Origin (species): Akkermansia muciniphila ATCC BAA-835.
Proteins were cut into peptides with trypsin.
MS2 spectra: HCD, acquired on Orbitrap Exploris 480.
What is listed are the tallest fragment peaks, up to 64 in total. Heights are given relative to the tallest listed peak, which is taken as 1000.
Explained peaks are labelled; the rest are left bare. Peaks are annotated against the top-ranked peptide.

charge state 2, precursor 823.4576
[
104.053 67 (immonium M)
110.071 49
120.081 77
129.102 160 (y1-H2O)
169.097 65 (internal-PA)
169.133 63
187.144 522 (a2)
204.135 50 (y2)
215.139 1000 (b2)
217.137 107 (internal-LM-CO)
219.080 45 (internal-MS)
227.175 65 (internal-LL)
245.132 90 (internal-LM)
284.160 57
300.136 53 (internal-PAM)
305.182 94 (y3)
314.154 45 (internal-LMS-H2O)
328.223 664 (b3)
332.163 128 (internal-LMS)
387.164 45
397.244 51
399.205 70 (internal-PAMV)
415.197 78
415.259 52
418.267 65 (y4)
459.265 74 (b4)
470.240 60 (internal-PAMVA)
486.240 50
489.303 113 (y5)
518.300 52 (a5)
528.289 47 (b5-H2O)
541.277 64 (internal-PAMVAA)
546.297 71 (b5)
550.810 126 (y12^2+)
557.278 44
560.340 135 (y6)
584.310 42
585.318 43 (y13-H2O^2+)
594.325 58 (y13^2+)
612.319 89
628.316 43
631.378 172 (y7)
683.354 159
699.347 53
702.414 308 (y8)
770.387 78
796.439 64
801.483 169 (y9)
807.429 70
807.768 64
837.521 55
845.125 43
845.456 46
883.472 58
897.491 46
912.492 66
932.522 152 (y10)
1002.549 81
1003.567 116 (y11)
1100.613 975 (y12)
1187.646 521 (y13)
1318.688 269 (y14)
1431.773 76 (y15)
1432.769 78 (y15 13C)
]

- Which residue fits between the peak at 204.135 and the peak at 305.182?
  Measured gap 101.047 versus residue mass 101.048: a match to threonine (T).

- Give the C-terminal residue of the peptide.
  K, that is, lysine.

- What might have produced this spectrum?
    TLLMSPAMVAAAALTGK | confident, 99%

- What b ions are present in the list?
  b2, b3, b4 and b5.

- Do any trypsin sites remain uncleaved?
  Zero.